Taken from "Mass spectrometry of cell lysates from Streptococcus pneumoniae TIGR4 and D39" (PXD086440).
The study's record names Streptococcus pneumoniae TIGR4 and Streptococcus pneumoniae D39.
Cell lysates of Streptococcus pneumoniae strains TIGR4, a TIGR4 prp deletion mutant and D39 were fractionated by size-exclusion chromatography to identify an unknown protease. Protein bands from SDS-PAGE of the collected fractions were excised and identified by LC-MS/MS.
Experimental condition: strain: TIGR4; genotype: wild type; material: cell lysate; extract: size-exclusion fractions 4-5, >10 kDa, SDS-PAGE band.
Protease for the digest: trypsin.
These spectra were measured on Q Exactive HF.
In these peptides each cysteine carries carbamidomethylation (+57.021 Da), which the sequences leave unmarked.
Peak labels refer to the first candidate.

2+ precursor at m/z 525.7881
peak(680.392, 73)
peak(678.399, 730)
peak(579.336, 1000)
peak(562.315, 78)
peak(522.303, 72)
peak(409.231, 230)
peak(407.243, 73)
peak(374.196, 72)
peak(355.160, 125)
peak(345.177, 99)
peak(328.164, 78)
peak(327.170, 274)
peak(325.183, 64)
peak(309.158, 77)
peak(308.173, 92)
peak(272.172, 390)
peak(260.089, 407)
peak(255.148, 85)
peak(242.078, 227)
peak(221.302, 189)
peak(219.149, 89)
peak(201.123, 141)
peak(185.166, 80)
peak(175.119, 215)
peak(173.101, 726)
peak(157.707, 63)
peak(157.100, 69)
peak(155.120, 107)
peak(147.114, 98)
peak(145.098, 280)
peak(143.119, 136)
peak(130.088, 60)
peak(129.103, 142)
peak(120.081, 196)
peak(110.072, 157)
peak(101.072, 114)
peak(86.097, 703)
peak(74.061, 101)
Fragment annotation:
y1	175.119
y2	272.172
y3	409.231
y5	579.336
y6	678.399
b3	260.089
y2-NH3	255.148
y5-NH3	562.315
b3-H2O	242.078
b4-H2O	355.160
int. SI	201.123
int. GLH	308.173
int. VGLH	407.243
Imm-L/I	86.097
Imm-H	110.072
Assignment: GDSIVGLHPR (confident, 99%)
Formula: C45H75N15O14 | Error: -0.1 ppm | Matched intensity: 59% | Bond coverage: 6 of 9 | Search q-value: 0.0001 | Protein's organism: Streptococcus pneumoniae | Observed mass: 1049.562 Da